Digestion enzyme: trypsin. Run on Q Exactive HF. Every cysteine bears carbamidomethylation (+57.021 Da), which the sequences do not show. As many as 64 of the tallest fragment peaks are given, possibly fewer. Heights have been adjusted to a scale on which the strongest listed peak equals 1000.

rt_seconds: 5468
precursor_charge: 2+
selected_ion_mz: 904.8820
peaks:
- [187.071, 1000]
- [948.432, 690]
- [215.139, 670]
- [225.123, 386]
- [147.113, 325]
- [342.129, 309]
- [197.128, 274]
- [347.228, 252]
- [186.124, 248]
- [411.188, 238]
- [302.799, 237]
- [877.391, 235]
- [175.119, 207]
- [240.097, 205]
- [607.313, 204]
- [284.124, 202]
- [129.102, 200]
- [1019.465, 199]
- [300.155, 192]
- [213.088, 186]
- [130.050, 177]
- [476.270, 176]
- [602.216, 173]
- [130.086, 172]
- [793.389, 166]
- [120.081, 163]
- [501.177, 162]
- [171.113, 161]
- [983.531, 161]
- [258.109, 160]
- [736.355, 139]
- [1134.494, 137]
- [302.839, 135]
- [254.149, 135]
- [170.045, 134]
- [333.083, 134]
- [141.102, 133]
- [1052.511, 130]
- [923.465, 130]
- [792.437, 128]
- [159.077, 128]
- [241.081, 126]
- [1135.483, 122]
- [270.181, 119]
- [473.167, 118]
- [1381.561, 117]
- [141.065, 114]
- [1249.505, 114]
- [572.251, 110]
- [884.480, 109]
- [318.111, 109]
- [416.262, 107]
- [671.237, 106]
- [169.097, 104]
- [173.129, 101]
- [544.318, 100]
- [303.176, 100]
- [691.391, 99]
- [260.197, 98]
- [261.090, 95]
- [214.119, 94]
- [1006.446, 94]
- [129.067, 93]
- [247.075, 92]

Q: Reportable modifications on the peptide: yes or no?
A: Negative.

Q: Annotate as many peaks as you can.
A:
m/z 147.113: y1
m/z 260.197: y2
m/z 347.228: y3
m/z 476.270: y4
m/z 607.313: y5
m/z 736.355: y6
m/z 948.432: y8
m/z 1019.465: y9
m/z 1134.494: y10
m/z 300.155: b3
m/z 129.102: y1-H2O
m/z 130.086: y1-NH3
m/z 225.123: b2-H2O
m/z 411.188: b4-H2O
m/z 215.139: a2
m/z 284.124: internal-DAP
m/z 318.111: internal-GEM
m/z 342.129: internal-PDE
m/z 473.167: internal-PDEM
m/z 602.216: internal-PDEME

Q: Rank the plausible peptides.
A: ELGEMDDAPDEMESLK - very high, 99%

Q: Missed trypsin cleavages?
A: It has none.

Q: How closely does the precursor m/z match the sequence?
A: Expected m/z 904.8819; deviation +0.1 ppm.

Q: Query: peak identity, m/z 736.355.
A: The signal at m/z 736.355 is annotated y6: the last 6 residues (EMESLK), charge 1+.